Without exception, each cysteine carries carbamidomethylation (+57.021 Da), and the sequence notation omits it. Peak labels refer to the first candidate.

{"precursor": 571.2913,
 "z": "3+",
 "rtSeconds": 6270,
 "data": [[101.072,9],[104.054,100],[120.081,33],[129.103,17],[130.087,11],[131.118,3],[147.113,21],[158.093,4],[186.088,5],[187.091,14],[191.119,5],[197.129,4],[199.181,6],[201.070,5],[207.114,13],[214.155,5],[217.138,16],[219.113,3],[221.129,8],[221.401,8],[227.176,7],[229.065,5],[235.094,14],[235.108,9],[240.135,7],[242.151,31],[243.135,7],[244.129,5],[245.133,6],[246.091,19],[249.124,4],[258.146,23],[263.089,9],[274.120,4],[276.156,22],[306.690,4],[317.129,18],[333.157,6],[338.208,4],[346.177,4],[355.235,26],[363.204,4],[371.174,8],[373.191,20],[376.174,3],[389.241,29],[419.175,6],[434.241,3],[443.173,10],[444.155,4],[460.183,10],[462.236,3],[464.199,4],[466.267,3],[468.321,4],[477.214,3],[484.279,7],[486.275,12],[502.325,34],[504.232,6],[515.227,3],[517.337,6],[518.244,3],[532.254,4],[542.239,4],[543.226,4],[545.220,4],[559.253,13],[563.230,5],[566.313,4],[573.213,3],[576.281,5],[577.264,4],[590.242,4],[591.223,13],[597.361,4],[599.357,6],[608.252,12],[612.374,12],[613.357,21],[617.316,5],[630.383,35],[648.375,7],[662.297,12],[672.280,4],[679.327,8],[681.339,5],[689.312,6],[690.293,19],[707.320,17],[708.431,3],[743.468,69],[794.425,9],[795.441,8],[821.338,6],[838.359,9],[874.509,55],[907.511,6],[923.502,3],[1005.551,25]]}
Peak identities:
mz,ion
147.113,y1
276.156,y2
389.241,y3
502.325,y4
630.383,y5
743.468,y6
874.509,y7
1005.551,y8
246.091,b2
317.129,b3
464.199,b4
608.252,b6
707.320,b7
838.359,b8
129.103,y1-18
130.087,y1-17
258.146,y2-18
612.374,y5-18
613.357,y5-17
306.690,y5-18(2+)
229.065,b2-17
590.242,b6-18
591.223,b6-17
689.312,b7-18
690.293,b7-17
821.338,b8-17
679.327,a7
158.093,internal NA-28
186.088,internal NA
191.119,internal AF-28
199.181,internal LL-28
207.114,internal FS-28
214.155,internal LQ-28
217.138,internal ML-28
219.113,internal AF
227.176,internal LL
235.094,internal MM-28
235.108,internal FS
242.151,internal LQ
243.135,internal LE
244.129,internal SGV
245.133,internal ML
263.089,internal MM
333.157,internal NAF
355.235,internal LQL
373.191,internal MLQ
376.174,internal MML
468.321,internal LQLL
484.279,internal QLLE
486.275,internal MLQL
504.232,internal MMLQ
101.072,immonium Q
104.054,immonium M
120.081,immonium F
Match: MNAFSGVMMLQLLEK [99%]
Mods: none | Precursor mass error: +0.8 ppm | Share of listed intensity explained: 78% | Bonds covered: 12 of 14 | Protein match: Ethylmalonyl-CoA decarboxylase (ECHDC1, Q9NTX5) | Residues the ladder does not order: M1-N2, S5-G6

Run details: Derived from Homo sapiens. Sample details: material: bladder tissue; method: LC-MS/MS, Q Exactive HF. Proteins were cut into peptides with trypsin. Fragmentation method: HCD.